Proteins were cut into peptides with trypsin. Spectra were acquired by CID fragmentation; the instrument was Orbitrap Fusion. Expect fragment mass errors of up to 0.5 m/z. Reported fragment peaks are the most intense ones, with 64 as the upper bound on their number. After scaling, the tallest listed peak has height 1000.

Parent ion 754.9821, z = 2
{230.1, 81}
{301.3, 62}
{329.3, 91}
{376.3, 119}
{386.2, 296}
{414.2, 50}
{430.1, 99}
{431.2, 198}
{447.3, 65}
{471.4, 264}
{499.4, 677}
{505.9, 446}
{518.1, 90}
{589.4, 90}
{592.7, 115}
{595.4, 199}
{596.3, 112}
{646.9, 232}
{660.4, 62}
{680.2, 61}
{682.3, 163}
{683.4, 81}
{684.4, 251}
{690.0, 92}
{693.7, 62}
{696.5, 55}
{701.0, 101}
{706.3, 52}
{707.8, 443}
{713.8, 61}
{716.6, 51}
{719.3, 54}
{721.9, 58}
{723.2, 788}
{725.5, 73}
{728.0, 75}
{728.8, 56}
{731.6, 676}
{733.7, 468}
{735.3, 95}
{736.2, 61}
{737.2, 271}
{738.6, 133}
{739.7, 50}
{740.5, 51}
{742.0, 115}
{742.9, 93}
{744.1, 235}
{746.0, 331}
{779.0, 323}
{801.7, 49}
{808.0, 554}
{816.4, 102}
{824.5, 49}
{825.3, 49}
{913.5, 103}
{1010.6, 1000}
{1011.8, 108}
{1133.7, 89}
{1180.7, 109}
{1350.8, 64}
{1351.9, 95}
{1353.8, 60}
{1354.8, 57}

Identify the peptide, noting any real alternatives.
[TMT6plex]-VGLPPGK[Acetyl]AAAK[TMT6plex] (high, 99%)

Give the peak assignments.
301.3: a1
329.3: b1
376.3: y1
386.2: b2
447.3: y2
471.4: a3
499.4: b3
505.9: y8++
589.4: y4
746.0: parent-H2O++
816.4: y6
913.5: y7
1010.6: y8
1011.8: y8 isotope
1133.7: b10
1180.7: y10

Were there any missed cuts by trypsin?
No missed sites.

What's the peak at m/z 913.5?
Peak at m/z 913.5, assigned y7: the last 7 residues (PGKAAAK), charge 1+.